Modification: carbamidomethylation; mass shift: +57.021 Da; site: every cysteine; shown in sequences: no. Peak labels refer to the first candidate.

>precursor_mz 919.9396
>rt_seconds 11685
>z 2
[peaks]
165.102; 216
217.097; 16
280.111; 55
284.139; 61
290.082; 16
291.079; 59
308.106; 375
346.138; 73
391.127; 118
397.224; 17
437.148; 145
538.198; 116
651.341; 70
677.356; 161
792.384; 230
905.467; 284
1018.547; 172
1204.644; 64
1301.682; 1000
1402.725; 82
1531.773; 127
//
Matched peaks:
677.356	y6
792.384	y7
905.467	y8
1018.547	y9
1301.682	y11
651.341	y11(2+)
1402.725	y12
1531.773	y13
308.106	b2
437.148	b3
538.198	b4
280.111	a2
284.139	int PW
290.082	int CE
391.127	int CET
397.224	int PWL
Putative peptide: FCETPWLLDSTNSLR (85%); else FCETPWLLDTSNSLR (5%)
Modifications: only the fixed ones | Calculated monoisotopic mass: 1837.8669 Da | Bond coverage: 7 of 14 | Measured neutral mass: 1837.865 Da

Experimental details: Species sampled: Pseudomonas putida KT2440. The study asks how loss of the tRNA pseudouridine synthases TruA or RluA changes the proteome of Pseudomonas putida, in relation to an elevated mutation frequency. Wild-type, truA deletion and rluA deletion strains were grown in three independent cultures each to mid-log phase and compared by label-free whole-cell proteomics. Sample details: strain: PaW85 (KT2440 isogenic); material: whole cells; genotype: wild type; medium: M9 glucose + casamino acids; time: mid-log phase. Protease used: trypsin. The mass spectrometer was LTQ Orbitrap XL.